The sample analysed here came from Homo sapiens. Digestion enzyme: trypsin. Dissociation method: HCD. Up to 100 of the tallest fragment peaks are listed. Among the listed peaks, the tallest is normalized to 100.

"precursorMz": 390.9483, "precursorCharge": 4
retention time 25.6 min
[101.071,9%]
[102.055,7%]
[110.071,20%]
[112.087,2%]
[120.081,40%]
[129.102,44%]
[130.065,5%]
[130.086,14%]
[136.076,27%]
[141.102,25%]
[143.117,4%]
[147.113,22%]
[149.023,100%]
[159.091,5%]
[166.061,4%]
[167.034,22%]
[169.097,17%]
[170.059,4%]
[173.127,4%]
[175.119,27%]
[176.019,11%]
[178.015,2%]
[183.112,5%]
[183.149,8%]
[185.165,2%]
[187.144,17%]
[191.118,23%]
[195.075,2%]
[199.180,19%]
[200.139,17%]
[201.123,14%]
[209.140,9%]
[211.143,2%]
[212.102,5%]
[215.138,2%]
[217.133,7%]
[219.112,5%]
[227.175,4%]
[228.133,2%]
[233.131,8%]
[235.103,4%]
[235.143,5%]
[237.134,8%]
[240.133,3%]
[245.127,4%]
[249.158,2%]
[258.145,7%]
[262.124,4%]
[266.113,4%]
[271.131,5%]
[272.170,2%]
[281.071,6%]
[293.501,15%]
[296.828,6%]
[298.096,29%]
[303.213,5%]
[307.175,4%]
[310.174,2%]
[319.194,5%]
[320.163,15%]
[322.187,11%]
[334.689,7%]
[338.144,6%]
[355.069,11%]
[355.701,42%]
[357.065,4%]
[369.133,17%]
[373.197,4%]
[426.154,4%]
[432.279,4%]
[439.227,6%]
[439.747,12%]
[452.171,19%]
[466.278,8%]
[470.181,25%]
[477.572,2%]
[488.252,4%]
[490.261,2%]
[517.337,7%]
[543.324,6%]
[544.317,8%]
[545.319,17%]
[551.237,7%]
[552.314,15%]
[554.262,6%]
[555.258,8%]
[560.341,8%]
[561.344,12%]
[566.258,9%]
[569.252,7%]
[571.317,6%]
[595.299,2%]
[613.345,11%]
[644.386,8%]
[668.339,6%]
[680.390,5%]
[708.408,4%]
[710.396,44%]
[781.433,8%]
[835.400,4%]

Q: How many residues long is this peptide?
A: The peptide has 13 residues.

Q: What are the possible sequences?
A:
  C(cam)HATVNPAPFYKR, 0.99

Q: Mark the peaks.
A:
- 710.396: y5
- 355.701: y5++
- 120.081: F immonium
- 298.096: b2
- 136.076: Y immonium
- 175.119: y1
- 470.181: b4
- 110.071: H immonium
- 452.171: b4-H2O
- 369.133: b3
- 293.501: y7+++
- 439.747: y7++
- 613.345: y4
- 466.278: y3
- 781.433: y6
- 551.237: b5-H2O
- 569.252: b5
- 303.213: y2
- 488.252: y8-NH3++
- 307.175: y4++
- 112.087: R-NH3 immonium

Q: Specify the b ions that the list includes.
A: b2, b3, b4 and b5.

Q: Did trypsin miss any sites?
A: Missed cleavages: 1; C-terminal to K12.

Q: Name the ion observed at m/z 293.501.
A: The signal at m/z 293.501 corresponds to y7+++, namely the last 7 residues (PAPFYKR), charge 3+.